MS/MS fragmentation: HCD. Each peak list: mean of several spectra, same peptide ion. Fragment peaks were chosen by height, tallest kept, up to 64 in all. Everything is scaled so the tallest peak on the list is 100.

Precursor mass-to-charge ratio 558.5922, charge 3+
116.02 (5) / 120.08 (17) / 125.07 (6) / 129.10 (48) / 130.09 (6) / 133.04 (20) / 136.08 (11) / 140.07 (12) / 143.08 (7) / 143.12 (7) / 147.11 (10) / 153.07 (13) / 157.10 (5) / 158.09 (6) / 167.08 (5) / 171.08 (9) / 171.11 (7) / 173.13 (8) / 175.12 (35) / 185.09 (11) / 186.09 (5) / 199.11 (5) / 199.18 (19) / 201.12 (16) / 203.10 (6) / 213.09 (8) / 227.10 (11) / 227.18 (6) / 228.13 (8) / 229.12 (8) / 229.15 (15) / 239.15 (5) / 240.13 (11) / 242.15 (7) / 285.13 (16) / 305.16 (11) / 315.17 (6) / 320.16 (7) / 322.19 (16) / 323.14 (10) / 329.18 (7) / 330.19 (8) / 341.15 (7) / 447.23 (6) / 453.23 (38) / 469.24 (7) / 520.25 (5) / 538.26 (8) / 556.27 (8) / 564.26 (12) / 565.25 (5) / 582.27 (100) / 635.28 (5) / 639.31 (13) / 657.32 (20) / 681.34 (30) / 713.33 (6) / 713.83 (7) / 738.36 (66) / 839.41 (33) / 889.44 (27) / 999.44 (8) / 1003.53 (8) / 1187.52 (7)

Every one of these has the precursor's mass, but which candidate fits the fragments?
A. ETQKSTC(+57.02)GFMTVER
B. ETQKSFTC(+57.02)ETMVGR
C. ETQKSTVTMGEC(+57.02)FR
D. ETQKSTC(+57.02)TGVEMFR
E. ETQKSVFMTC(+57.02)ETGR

It is D, ETQKSTC(+57.02)TGVEMFR. Matching b and y ions: 4 for A, 2 for B, 4 for C, 9 for D and 2 for E.

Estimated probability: 0.99
Assigned peaks:
ion	m/z
y4	582.27
y6	738.36
internal-GV-CO	129.10
y3	453.23
y1	175.12
y7	839.41
y5	681.34
C(cam) immonium	133.04
b6-H2O	657.32
F immonium	120.08
y2	322.19
internal-VE-CO	201.12
y4-H2O	564.26
y2-NH3	305.16
y8	999.44
b2-H2O	213.09
internal-VE	229.12
b5-H2O	556.27
b3-H2O	341.15
b4-H2O	469.24
y10	1187.52
y12-NH3²⁺	713.83
y1-NH3	158.09
y12-H2O²⁺	713.33
a2	203.10
internal-GV	157.10